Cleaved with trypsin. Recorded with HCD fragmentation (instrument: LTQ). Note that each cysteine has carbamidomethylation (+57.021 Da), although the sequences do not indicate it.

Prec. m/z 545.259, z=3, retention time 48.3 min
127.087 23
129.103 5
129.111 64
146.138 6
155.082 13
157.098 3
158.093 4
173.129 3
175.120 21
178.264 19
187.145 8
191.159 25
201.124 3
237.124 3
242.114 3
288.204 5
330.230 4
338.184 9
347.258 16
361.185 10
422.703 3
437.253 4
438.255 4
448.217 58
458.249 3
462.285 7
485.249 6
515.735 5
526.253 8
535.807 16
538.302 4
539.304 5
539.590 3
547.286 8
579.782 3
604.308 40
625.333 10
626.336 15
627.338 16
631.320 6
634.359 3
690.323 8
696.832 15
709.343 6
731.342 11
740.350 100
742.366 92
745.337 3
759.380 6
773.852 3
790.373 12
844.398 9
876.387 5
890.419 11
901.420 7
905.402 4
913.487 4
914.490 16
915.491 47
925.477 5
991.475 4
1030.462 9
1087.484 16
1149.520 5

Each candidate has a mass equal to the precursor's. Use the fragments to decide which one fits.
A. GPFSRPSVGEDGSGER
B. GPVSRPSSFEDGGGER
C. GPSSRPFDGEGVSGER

Choice C, GPSSRPFDGEGVSGER.

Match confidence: 99%
Interpreted peaks: 740.35 y14++, 448.22 y4, 604.31 y6, 127.09 a2, 175.12 y1, 1087.48 b11, 696.83 y13++, 155.08 b2, 790.37 y8, 731.34 y14-H2O++, 361.19 y3, 1030.46 b10, 844.40 b8, 547.29 y5, 526.25 y15+++, 901.42 b9, 485.25 b5, 129.10 internal GV-CO, 515.74 b10++, 1149.52 y11, 905.40 y9, 158.09 y1-NH3, 157.10 internal GV, 422.70 b8++, 242.11 b3